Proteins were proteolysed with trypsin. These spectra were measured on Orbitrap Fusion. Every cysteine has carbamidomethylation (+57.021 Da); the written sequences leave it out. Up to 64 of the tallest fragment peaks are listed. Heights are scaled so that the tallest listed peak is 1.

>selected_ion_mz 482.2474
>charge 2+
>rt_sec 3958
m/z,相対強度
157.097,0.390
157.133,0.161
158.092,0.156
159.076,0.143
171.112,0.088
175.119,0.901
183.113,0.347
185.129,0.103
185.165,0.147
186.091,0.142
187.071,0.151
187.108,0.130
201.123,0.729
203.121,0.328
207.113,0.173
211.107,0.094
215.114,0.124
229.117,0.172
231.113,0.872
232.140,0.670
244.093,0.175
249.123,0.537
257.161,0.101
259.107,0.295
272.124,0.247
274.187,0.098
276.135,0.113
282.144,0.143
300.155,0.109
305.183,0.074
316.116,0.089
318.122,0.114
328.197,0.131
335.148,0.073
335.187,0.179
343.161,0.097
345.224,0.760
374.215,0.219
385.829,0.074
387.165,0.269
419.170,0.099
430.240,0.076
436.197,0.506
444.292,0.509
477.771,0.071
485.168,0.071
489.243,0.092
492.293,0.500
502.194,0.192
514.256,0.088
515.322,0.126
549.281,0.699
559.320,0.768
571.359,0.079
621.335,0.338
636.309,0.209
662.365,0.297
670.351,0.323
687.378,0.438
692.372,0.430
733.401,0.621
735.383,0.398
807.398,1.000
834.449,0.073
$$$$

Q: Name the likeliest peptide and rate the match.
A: GVDAEFAVR, 0.99

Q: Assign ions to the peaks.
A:
mz,ion
157.097,b2
158.092,y1-NH3
175.119,y1
257.161,y2-NH3
272.124,b3
274.187,y2
316.116,int(DAE)
328.197,y3-NH3
343.161,b4
345.224,y3
492.293,y4
621.335,y5
692.372,y6
807.398,y7
Likely also present: EFQDVIGR [z=2] - y2 232.140, y4 444.292, y5 559.320, y6 687.378, y7 834.449